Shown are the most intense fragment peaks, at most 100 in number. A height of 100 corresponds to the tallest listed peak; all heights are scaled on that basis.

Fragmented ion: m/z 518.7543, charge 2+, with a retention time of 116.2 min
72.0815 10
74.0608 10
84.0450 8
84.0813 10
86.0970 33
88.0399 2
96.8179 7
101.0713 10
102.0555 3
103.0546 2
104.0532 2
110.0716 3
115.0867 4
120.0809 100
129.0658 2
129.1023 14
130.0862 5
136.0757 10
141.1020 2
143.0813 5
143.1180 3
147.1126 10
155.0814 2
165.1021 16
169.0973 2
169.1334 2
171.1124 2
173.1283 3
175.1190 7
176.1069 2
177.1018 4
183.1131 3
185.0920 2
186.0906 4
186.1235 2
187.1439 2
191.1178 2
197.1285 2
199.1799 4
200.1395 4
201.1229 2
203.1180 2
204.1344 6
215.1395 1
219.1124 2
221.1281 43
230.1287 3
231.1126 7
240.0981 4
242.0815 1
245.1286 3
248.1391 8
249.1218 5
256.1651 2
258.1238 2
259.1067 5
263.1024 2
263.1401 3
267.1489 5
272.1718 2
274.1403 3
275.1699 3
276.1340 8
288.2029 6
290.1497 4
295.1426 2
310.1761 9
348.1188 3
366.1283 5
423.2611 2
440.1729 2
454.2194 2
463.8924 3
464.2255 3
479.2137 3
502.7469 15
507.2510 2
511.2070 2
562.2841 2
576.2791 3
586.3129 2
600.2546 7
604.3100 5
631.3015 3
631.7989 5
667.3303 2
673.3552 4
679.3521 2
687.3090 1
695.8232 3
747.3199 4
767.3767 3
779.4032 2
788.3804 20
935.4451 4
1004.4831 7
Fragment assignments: 147.1126 (y1+); 310.1761 (y2+); 423.2611 (y3+); 586.3129 (y4+); 673.3552 (y5+); 788.3804 (y6+); 935.4451 (y7+); 249.1218 (b2+); 129.1023 (y1-H2O+); 130.0862 (y1-NH3+); 231.1126 (b2-H2O+); 74.0608 (a1+); 221.1281 (a2+); 263.1024 (internal-FD); 348.1188 (internal-DSY-H2O); 366.1283 (internal-DSY); 479.2137 (internal-DSYL); 84.0813 (imm K-NH3); 86.0970 (imm L/I); 88.0399 (imm D); 120.0809 (imm F); 136.0757 (imm Y)
Candidates, best first:
1) TFDSYLYK (98%)
Chemical formula: C50H69N9O15; Calculated mass: 1035.4913 Da; Precursor error: +2.6 ppm; Intensity explained: 52%; Peptide ends: one end was not made by the enzyme

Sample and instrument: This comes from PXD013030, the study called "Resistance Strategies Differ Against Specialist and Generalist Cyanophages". Sample conditions: organism: Synechococcus; treatment: cyanophage infection. The proteins were cleaved with trypsin. Spectra from Q Exactive, fragmentation method HCD.